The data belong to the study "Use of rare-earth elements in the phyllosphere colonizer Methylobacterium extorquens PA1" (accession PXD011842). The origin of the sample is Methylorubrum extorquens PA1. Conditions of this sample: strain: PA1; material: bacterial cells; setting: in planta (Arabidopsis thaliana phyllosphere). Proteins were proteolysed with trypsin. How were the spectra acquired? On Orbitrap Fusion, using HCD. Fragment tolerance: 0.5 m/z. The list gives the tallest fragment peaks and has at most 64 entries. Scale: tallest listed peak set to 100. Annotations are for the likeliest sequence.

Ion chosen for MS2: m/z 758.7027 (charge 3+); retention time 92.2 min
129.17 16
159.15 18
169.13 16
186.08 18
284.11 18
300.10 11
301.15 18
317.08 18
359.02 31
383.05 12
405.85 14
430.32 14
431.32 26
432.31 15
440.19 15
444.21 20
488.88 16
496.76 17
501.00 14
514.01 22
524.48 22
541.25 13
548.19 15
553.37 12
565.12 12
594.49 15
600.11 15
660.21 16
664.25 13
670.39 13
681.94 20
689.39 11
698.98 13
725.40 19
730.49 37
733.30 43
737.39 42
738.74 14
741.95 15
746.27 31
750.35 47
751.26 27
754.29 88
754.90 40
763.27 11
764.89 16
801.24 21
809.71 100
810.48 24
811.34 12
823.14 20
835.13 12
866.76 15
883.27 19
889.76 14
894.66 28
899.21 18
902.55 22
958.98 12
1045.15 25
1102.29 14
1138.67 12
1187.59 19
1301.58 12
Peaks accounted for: y1-18 129.17 | imm. W 159.15 | b2-17 169.13 | b2 186.08 | b3-17 284.11 | y3-17 300.10 | b3 301.15 | y3 317.08 | y6^2 359.02 | y10^2 594.49 | y12^2 725.40 | b7-17 737.39 | b7 754.29 | y14^2 809.71 | y16^2 894.66 | y18^2 1045.15 | y10 1187.59
Best hit: GQDWGLPAFDPLEMERDGLK 0.99
Modifications: none | Elemental formula: C101H152N26O32S | Calculated monoisotopic mass: 2273.0787 Da | Error: +3.3 ppm | Cleavages seen: 9 of 19 | Order not shown by the fragments: G1-Q2, G5-L6, F9-D10, P11-M14, E15-D17, G18-K20